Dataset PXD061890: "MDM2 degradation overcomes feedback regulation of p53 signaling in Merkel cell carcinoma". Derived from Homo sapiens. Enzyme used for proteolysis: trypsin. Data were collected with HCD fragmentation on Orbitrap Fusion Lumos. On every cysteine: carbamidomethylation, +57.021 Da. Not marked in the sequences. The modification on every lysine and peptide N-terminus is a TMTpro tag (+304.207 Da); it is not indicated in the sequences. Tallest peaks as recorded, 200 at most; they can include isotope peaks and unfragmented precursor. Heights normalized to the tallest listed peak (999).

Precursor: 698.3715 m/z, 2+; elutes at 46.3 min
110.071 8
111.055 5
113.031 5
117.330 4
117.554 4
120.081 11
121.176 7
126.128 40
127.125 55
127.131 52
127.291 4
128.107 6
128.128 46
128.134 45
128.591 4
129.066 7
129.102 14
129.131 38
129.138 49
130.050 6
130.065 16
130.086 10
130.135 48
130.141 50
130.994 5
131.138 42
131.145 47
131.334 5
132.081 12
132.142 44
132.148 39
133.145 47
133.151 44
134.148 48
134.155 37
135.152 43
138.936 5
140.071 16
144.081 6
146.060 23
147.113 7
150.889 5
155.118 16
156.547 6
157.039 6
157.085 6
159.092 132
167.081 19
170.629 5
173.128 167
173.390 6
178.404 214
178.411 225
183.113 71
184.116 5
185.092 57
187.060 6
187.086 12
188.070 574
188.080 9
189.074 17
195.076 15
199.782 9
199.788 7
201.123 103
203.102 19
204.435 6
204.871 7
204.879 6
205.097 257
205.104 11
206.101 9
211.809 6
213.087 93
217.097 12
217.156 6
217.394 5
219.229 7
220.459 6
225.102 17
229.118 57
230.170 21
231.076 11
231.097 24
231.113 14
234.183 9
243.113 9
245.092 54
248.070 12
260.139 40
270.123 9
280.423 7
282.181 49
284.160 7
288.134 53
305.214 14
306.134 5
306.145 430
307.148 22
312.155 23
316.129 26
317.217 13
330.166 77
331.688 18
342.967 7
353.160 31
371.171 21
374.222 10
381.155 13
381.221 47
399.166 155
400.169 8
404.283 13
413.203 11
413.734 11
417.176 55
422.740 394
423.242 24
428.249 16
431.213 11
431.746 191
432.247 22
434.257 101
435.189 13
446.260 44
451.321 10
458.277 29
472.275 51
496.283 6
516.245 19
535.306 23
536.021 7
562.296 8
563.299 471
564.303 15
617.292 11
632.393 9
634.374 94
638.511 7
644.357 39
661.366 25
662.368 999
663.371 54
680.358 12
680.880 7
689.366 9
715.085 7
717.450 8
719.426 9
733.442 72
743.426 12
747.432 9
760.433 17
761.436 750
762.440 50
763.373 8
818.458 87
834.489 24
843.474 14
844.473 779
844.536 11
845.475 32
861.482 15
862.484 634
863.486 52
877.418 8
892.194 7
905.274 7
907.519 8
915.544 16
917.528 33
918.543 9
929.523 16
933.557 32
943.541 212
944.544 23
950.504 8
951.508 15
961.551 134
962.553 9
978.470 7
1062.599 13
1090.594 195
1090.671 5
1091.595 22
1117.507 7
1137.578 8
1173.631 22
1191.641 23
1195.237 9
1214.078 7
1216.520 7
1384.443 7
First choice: EEVVTVETW (very strong)
PTMs: only the fixed ones
Theoretical neutral mass: 1394.7254 Da
Precursor error: +2.2 ppm
Backbone bonds with an ion: 8 of 8
Protein match: Glutathione S-transferase P (GSTP1, P09211)
Specificity: one end was not made by the enzyme
Assigned peaks: b3 at 662.368, b5-H2O at 844.473, b4 at 761.436, b5 at 862.484, b2 at 563.299, y2 at 306.145, y1 at 205.097, b6-H2O at 943.541, b7 at 1090.594, internal VT-CO at 173.128, b6 at 961.551, immonium W at 159.092, internal VT at 201.123, b1 at 434.257, a3 at 634.374, internal ET-H2O at 213.087, internal TVE at 330.166, a4 at 733.442, internal VT-H2O at 183.113, internal EV at 229.118, y3-H2O at 417.176, tag reporter at 127.125, b3+i at 663.371, y2-H2O at 288.134, b5+i at 863.486, tag reporter at 127.131, b4+i at 762.440, tag reporter at 130.141, tag reporter at 129.138, tag reporter at 134.148, tag reporter at 130.135, tag reporter at 131.145, tag reporter at 133.145, tag reporter at 128.128, tag reporter at 128.134, tag reporter at 133.151, tag reporter at 132.142, tag reporter at 135.152, tag reporter at 131.138, tag reporter at 126.128, tag reporter at 132.148, b3-H2O at 644.357, tag reporter at 129.131, tag reporter at 134.155, a6 at 933.557, b5-H2O+i at 845.475, internal ET at 231.097, a5 at 834.489, b6-H2O+i at 944.544, internal TVE-H2O at 312.155, a2 at 535.306, b8 at 1191.641, y2+i at 307.148, b7+i at 1091.595, b8-H2O at 1173.631, y4-H2O at 516.245, internal ET-CO at 203.102, b2+i at 564.303, tag ion at 305.214, a7 at 1062.599, y3 at 435.189, b4-H2O at 743.426, y1-H2O at 187.086, internal TVET at 431.213, y5-H2O at 617.292, y1+i at 206.101, prec-H2O(2+) at 689.366, b6+i at 962.553, internal VT-H2O+i at 184.116